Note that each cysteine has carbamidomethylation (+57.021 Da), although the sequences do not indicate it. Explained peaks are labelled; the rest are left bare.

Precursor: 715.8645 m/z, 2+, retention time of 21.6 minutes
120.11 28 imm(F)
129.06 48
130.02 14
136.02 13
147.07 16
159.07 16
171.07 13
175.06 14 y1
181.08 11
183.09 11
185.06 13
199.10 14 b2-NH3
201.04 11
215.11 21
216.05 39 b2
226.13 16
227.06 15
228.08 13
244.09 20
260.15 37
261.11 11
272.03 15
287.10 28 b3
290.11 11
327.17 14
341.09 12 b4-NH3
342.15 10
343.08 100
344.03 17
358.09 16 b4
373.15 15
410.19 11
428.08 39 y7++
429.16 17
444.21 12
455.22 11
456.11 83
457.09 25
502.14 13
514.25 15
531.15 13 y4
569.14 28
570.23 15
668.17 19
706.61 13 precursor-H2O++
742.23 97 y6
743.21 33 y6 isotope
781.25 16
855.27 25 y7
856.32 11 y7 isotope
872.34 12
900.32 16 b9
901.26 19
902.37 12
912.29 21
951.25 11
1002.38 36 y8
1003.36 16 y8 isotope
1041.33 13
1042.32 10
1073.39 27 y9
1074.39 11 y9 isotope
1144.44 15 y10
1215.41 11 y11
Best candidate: SQAAAFLPNPQMR
Estimated confidence: 0.99
Theoretical neutral mass: 1429.7136 Da
Precursor error: +0.6 ppm
Bonds covered: 8 of 12
Precursor neutral mass: 1429.714 Da

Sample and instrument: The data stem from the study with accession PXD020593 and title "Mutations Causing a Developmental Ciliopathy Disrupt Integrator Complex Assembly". Species in the dataset: Drosophila melanogaster and Homo sapiens. Sample details: strain: S2. Digestion: trypsin. The measurements were made on Orbitrap Fusion. Fragment tolerance: 0.5 m/z.